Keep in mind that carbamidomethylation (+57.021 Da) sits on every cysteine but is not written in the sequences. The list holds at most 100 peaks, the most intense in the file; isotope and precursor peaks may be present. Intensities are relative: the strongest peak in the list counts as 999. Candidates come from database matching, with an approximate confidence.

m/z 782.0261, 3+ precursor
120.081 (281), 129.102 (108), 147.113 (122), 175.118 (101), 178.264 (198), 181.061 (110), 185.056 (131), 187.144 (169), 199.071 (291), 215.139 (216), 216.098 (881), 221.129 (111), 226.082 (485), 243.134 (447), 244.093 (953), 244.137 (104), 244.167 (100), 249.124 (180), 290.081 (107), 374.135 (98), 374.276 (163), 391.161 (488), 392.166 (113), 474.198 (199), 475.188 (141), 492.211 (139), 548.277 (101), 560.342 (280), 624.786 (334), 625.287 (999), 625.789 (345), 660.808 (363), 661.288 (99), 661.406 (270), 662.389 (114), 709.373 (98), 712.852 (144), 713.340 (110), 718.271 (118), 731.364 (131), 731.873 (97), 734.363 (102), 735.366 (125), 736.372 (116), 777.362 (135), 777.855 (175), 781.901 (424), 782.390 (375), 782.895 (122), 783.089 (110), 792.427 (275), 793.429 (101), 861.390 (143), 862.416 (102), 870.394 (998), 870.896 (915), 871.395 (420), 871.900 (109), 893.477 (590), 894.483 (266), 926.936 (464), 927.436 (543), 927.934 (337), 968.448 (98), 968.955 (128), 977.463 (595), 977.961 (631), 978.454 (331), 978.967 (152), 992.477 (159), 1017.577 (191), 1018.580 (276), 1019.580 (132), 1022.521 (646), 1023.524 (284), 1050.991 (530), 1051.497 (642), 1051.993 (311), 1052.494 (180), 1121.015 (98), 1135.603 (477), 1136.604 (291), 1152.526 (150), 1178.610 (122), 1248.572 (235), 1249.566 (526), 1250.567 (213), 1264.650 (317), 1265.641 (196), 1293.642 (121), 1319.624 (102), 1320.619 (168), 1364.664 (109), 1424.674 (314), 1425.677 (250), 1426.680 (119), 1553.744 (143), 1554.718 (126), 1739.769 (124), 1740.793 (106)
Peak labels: 870.394 is y15(2+) | 244.093 is b2 | 870.896 is y15(2+) M+1 | 216.098 is a2 | 1022.521 is y9 | 1051.497 is y18(2+) M+1 | 977.961 is y17(2+) M+1 | 977.463 is y17(2+) | 893.477 is y8 | 927.436 is y16(2+) M+1 | 1050.991 is y18(2+) | 391.161 is b3 | 226.082 is b2-H2O | 1135.603 is y10 | 926.936 is y16(2+) | 243.134 is EL internal | 871.395 is y15(2+) M+2 | 927.934 is y16(2+) M+2 | 978.454 is y17(2+) M+2 | 1264.650 is y11 | 1424.674 is y12 | 1051.993 is y18(2+) M+2 | 1136.604 is y10 M+1 | 1023.524 is y9 M+1 | 120.081 is imm. F | 560.342 is y5 | 792.427 is y7 | 894.483 is y8 M+1 | 1425.677 is y12 M+1 | 215.139 is TL internal | 474.198 is b4-H2O | 249.124 is FT internal | 1052.494 is y18(2+) M+3 | 187.144 is TL-CO internal | 374.276 is y3 | 861.390 is y15-H2O(2+) | 492.211 is b4 | 777.362 is y13(2+) | 968.955 is y17-NH3(2+) | 1739.769 is y15 | 147.113 is y1 | 1426.680 is y12 M+2 | 392.166 is b3 M+1 | 221.129 is FT-CO internal | 871.900 is y15(2+) M+3 | 129.102 is y1-H2O | 290.081 is EC internal | 244.137 is EL internal M+1 | 793.429 is y7 M+1 | 968.448 is y17-H2O(2+) | 374.135 is b3-NH3
Putative IDs:
  NEFTLGEECELETMTGEKVK (prob. 99%)
Modifications: only the fixed ones; Chemical formula: C98H158N24O38S2; Calculated monoisotopic mass: 2343.0610 Da; Mass error: -1.9 ppm; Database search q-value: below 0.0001; Protein: Fatty acid-binding protein, liver (Fabp1, P12710); Residues whose order the peaks leave open: N1-E2, G6-E7, M14-T15, G16-E17, K18-V19

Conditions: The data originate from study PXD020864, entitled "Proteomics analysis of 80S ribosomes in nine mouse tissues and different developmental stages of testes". The sample comes from Mus musculus. The sample: material: liver; time: adult; extract: 80S ribosome (monosome) proteins. Protease for the digest: trypsin. Measured on Orbitrap Fusion Lumos (HCD).